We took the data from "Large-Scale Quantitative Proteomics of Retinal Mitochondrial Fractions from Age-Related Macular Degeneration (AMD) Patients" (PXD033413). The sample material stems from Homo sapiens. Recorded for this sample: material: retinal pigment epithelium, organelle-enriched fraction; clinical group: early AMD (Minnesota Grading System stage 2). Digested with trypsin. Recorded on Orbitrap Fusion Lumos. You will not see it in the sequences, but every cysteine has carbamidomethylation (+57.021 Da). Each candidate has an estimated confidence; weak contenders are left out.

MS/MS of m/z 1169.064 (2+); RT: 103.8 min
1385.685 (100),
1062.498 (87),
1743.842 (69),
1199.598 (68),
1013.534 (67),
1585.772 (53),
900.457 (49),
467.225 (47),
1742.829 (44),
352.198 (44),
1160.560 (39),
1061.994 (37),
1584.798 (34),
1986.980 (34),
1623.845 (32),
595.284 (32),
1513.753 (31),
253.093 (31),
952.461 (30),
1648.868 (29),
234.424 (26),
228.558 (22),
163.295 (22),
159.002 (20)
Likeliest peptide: TLHDQGTAQWADLSSQFYLR
P(correct): 99%
Molecular formula: C104H153N29O33; Calculated mass: 2336.1186 Da; Matched intensity: 77%; Backbone bonds with an ion: 10 of 19; Neutral mass: 2336.113 Da; Cleavage: one end was not made by the enzyme; Residues whose order the peaks leave open: T1-L2, G6-T7, A11-D12, S14-R20
Labelled peaks:
ion	m/z
y(11)	1385.685
y(18) 2+ isotope	1062.498
y(15) isotope	1743.842
y(10)	1199.598
y(8)	1013.534
y(7)	900.457
b(4)	467.225
y(15)	1742.829
b(3)	352.198
p-NH3 2+	1160.560
y(18) 2+	1061.994
y(13)	1584.798
b(5)	595.284
y(12)	1513.753
internal HD	253.093
b(9)	952.461